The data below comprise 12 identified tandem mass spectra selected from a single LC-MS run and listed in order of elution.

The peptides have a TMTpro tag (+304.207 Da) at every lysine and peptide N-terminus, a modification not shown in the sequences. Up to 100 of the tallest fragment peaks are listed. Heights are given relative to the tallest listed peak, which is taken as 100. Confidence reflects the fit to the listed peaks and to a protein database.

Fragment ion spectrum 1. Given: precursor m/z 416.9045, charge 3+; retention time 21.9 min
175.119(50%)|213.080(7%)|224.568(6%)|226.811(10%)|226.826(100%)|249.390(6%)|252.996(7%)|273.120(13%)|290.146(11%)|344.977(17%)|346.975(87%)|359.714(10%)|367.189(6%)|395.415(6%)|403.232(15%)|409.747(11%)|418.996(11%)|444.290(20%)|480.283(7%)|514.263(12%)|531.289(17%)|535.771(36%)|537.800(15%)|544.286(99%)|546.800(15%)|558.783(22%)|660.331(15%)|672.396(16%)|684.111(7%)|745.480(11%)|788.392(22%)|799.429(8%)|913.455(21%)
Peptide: RQEQLDR (probable)
Annotation:
ion	m/z
y1	175.119
y6	788.392
y4	531.289
y5	660.331
y3	403.232
b6++	537.800
y2-NH3	273.120
y4-NH3	514.263
y2	290.146
b3++	359.714
b5++	480.283

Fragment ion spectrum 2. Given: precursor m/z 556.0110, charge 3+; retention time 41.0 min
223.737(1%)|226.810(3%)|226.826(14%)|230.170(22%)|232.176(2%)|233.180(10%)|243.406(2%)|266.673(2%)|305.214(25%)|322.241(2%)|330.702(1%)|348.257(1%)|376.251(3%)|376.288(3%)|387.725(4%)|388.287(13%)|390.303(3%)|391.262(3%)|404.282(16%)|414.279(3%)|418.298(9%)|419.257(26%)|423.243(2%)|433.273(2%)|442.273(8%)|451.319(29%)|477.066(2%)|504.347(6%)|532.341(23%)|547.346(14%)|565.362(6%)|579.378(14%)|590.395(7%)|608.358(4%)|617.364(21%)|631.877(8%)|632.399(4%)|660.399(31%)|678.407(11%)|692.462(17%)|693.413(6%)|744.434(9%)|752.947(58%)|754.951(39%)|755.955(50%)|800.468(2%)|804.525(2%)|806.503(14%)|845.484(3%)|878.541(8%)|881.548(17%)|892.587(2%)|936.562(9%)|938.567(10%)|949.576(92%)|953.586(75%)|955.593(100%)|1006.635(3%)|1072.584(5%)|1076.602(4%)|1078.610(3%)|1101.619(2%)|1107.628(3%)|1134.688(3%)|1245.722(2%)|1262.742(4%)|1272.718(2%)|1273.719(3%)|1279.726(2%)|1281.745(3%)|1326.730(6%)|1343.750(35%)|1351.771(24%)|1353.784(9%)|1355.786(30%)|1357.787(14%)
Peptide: VQQNATLRK (probable)
Annotation:
ion	m/z
b3	660.399
y1	451.319
intact tag	305.214
b2	532.341
b1	404.282
y8++	631.877
y2-NH3	590.395
a2	504.347
a3	632.399
y8	1262.742
b8++	608.358
a1	376.288
y6	1006.635
b5	845.484
y7	1134.688
y4-NH3	804.525
y8-NH3	1245.722
y5	892.587

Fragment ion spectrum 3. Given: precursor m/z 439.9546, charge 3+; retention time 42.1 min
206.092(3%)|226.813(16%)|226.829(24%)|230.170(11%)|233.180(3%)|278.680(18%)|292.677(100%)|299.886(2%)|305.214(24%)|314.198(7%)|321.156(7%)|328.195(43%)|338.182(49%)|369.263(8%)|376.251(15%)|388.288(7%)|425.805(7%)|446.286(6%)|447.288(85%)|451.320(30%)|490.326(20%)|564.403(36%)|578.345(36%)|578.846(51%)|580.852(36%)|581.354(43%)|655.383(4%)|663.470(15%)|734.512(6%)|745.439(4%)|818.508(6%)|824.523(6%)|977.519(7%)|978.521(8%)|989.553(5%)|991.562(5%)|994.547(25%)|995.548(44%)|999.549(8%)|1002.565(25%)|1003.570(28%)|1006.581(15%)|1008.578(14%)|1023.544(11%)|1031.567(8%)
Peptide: AAHAVLK (secure)
Annotation:
ion	m/z
b3++	292.677
b2	447.288
b4++	328.195
y2	564.403
y1	451.320
intact tag	305.214
b1	376.251
y3	663.470
y4	734.512
b4	655.383

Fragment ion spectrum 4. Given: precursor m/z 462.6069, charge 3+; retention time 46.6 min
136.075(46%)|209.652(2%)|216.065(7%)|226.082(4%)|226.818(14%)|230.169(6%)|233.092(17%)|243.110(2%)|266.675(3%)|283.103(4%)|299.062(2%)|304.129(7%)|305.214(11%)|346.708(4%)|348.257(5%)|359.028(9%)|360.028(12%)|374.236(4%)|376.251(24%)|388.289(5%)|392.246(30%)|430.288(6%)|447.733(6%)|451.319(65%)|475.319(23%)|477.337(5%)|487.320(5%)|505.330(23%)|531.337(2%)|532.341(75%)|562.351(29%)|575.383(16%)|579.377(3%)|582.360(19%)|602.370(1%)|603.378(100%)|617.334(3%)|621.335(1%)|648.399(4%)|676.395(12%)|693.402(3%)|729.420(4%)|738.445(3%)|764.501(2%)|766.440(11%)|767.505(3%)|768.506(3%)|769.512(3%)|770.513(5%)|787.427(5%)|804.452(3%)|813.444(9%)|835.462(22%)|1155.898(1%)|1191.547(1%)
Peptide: SIGNQMK (secure)
Annotation:
ion	m/z
y1	451.319
b1	392.246
b3	562.351
b2	505.330
y2	582.360
b4	676.395
intact tag	305.214
a2	477.337
b2-H2O	487.320
b5-NH3	787.427
a4	648.399
b5	804.452
prec++	693.402

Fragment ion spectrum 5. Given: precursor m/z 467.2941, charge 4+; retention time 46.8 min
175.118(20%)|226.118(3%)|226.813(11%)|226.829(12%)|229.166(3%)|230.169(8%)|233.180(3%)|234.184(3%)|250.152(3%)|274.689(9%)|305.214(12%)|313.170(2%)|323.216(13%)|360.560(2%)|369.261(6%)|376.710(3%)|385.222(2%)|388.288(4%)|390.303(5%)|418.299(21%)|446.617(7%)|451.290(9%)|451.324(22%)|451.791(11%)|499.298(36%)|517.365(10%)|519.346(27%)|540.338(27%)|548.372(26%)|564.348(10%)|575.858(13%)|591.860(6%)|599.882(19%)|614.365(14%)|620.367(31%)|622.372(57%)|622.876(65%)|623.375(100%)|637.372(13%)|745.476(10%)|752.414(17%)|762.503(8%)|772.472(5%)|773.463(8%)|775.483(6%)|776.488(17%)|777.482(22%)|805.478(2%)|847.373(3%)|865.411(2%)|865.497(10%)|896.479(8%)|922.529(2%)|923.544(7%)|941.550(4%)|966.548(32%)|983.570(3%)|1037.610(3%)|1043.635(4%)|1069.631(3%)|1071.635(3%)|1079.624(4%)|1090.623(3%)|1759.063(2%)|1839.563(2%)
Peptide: KINDAAPPK (probable)
Annotation:
ion	m/z
b4++	540.338
y2	548.372
y1	451.324
y3++	323.216
b5++	575.858
intact tag	305.214
y2++	274.689
b1++	369.261

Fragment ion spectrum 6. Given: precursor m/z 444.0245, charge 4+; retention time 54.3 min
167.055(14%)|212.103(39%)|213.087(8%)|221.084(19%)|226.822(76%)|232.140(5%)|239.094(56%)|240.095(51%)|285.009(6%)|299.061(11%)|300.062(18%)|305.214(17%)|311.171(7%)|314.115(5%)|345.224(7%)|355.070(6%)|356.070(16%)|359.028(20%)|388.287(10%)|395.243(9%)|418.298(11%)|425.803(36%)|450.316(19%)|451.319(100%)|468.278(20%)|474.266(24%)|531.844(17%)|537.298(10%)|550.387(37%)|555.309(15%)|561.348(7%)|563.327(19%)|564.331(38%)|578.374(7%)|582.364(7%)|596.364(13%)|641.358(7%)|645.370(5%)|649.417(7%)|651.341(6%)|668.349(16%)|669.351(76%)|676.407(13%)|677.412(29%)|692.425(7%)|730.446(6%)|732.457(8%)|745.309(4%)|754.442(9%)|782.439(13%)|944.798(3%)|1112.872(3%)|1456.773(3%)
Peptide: LKPDEMK (secure)
Annotation:
ion	m/z
y1	451.319
b2++	425.803
b4++	531.844
intact tag	305.214
b5++	596.364
b1	418.298
y2	582.364

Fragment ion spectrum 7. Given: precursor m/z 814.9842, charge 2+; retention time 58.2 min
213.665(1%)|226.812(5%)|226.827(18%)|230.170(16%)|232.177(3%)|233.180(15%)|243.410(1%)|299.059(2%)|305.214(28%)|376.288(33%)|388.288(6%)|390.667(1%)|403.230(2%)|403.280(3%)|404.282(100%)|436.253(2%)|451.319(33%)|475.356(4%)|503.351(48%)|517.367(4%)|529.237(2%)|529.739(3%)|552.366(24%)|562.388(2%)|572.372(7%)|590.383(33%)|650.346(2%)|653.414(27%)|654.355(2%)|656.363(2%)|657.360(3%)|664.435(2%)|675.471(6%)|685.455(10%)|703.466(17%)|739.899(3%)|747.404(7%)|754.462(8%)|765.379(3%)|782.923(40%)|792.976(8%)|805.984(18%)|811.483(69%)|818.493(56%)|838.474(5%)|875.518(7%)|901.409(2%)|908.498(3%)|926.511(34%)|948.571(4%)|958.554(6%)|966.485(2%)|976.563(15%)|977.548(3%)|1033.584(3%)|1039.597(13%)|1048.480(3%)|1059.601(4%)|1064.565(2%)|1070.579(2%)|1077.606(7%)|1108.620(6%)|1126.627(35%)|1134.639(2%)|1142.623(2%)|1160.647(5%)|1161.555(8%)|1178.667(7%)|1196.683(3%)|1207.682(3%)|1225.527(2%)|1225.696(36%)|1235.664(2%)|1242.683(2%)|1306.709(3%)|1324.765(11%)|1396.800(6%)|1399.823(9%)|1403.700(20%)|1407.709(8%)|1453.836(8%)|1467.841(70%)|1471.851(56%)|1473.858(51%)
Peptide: VVSIDGTTTK (probable)
Annotation:
ion	m/z
b1	404.282
y5	811.483
b5	818.493
b2	503.351
y9	1225.696
y8	1126.627
y6	926.511
y1	451.319
a1	376.288
b3	590.383
intact tag	305.214
y3	653.414
y2	552.366
prec-H2O++	805.984
b4	703.466
b7	976.563
y7	1039.597
b4-H2O	685.455
y4	754.462
b8	1077.606
b6	875.518
b9	1178.667
b3-H2O	572.372
a4	675.471
b7-H2O	958.554
y8-H2O	1108.620
b9-H2O	1160.647
a2	475.356
b8-H2O	1059.601
a7	948.571
y6-H2O	908.498
y9-H2O	1207.682
a3	562.388

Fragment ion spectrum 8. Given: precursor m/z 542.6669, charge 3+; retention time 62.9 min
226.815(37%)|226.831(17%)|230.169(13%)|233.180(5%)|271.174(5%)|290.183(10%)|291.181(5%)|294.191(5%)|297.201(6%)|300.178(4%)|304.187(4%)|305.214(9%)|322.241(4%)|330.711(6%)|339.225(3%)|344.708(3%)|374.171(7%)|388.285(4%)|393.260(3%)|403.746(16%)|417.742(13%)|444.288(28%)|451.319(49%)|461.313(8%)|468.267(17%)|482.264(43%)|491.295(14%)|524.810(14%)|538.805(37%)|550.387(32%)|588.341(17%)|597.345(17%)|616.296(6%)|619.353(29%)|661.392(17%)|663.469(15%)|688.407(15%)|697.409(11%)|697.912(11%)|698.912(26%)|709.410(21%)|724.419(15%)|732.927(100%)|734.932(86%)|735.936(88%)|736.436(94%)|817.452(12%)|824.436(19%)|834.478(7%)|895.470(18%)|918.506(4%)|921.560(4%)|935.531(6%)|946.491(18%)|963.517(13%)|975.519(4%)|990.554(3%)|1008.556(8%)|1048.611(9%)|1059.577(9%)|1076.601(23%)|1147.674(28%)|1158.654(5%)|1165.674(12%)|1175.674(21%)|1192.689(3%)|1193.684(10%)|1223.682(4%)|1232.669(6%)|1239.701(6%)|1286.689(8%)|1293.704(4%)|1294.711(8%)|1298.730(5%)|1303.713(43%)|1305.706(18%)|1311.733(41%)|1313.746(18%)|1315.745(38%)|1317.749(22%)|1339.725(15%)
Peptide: RPFEELVK (secure)
Annotation:
ion	m/z
y1	451.319
b5++	482.264
b6++	538.805
y2	550.387
y7-H2O	1147.674
b6	1076.601
b7	1175.674
b5-NH3	946.491
b7++	588.341
b3-NH3	688.407
y3	663.469
b4++	417.742
b5	963.517
b4-NH3	817.452
y7	1165.674
intact tag	305.214
a6	1048.611
b6-NH3	1059.577
b1	461.313
internal PFE	374.171
b4	834.478
internal PFEEL	616.296
a5	935.531
b2-NH3++	271.174
b7-NH3	1158.654
y5	921.560
b3-NH3++	344.708

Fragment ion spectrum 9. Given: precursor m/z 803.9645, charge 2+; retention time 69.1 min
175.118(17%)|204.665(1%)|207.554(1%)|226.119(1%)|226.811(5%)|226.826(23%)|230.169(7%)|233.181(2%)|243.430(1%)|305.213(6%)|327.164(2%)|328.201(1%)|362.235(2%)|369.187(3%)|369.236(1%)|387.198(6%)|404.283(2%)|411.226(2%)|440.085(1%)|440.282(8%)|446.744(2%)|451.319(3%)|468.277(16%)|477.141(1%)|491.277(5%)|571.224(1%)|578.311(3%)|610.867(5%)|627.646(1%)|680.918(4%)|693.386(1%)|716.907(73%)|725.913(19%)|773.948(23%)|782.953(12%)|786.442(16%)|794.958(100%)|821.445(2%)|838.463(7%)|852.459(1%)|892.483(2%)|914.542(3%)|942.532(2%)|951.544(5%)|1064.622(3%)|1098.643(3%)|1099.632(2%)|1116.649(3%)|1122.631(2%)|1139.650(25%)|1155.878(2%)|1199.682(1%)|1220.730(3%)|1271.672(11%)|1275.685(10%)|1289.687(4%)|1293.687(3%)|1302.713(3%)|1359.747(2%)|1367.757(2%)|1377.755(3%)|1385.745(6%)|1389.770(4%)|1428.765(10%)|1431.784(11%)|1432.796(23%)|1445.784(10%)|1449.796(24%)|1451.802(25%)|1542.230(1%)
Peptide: GESFLLLRPDR (secure)
Annotation:
ion	m/z
prec-H2O++	794.958
b10++	716.907
b10	1432.796
y1	175.118
b5	838.463
intact tag	305.213
y3	387.198
b8++	610.867
b6	951.544
b2	491.277
y9-H2O	1098.643
b7	1064.622
b8	1220.730
b3	578.311
y9	1116.649
y3-H2O	369.187
y9-NH3	1099.632
b1	362.235

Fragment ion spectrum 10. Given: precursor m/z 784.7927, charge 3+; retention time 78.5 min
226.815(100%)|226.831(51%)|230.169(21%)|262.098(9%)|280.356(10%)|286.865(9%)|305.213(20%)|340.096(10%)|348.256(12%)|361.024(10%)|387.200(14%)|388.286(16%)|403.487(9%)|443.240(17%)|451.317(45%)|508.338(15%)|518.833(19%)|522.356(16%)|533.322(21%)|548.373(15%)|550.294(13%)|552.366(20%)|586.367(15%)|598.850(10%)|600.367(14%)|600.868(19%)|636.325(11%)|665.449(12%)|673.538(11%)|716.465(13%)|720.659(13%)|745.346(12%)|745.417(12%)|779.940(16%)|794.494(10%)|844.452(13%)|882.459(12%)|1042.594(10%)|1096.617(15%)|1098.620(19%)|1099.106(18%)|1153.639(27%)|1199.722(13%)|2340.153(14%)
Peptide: IDKAYPFDELTK (secure)
Annotation:
ion	m/z
y1	451.317
y7	1153.639
b2	533.322
y2	552.366
intact tag	305.213
b4++	518.833
b5++ isotope	600.868
b8++	779.940
b5++	600.367
b9++	844.452
b5	1199.722
y3	665.449
y4	794.494

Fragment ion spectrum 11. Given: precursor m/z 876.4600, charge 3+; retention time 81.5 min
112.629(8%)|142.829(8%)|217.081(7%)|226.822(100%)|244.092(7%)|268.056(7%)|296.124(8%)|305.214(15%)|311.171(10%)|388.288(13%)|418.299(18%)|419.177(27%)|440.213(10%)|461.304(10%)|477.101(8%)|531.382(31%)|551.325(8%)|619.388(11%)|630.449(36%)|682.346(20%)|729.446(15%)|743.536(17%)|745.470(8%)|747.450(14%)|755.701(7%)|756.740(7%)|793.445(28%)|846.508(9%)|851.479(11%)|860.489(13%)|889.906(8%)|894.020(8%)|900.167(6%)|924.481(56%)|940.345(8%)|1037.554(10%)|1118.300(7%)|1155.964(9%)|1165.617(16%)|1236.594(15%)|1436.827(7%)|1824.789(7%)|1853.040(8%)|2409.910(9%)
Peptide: M[+15.9949]VIEMPVNEVGAWKPSES (probable)
Annotation:
ion	m/z
b5	924.481
b4	793.445
y4	419.177
y8	1165.617
b4-CH4SO	729.446
intact tag	305.214
internal GAWK	747.450
b5-CH4SO	860.489
y5	851.479
internal PVN	311.171
internal PVNE	440.213
y6	1037.554
y2-H2O	217.081

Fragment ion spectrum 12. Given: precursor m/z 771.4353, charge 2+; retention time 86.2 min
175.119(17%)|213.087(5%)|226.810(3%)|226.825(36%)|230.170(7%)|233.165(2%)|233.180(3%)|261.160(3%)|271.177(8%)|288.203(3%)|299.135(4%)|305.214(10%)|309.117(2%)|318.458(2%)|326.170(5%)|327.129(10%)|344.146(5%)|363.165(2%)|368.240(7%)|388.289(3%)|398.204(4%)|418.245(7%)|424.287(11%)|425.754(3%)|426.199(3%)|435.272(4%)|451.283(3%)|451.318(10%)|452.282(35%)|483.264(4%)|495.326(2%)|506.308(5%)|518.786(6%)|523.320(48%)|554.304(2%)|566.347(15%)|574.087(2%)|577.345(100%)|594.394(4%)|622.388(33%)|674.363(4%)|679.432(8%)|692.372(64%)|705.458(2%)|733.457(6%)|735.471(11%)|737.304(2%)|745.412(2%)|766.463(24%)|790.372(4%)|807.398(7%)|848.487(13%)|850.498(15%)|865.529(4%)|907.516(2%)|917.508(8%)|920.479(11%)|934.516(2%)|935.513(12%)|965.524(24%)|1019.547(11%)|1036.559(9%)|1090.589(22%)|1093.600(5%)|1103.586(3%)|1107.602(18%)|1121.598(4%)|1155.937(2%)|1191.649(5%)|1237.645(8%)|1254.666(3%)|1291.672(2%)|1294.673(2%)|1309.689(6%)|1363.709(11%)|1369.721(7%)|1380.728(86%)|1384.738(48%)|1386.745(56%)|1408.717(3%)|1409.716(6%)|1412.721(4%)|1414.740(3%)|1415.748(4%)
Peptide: FAVIDDAAFLR (secure)
Annotation:
ion	m/z
y5	577.345
y6	692.372
b2	523.320
b1	452.282
b3	622.388
b6	965.524
y10	1090.589
b8	1107.602
y1	175.119
b5	850.498
y8	920.479
a1	424.287
b4	735.471
y9	1019.547
intact tag	305.214
b7	1036.559
y2-NH3	271.177
y3-NH3	418.245
y7	807.398
internal IDD	344.146
y4	506.308
y7-NH3	790.372
y3	435.272
a3	594.394
y6-H2O	674.363
y2	288.203
internal FL	261.160
b9	1254.666
internal FL-CO	233.165
a2	495.326

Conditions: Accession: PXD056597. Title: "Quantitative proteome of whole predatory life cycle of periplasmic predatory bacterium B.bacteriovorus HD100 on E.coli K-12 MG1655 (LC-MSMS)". In terms of species, the sample is from Bdellovibrio bacteriovorus HD100. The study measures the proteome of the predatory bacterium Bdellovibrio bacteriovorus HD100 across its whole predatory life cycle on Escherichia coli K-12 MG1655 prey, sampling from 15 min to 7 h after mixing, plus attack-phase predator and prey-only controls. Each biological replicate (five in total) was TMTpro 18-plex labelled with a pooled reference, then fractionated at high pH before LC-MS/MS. Experimental condition: strain: HD100 and K-12 MG1655; material: cell pellet; genotype: wild type; medium: Ca/HEPES buffer. Digested with trypsin. Measurements were performed with Orbitrap Fusion Lumos as the instrument.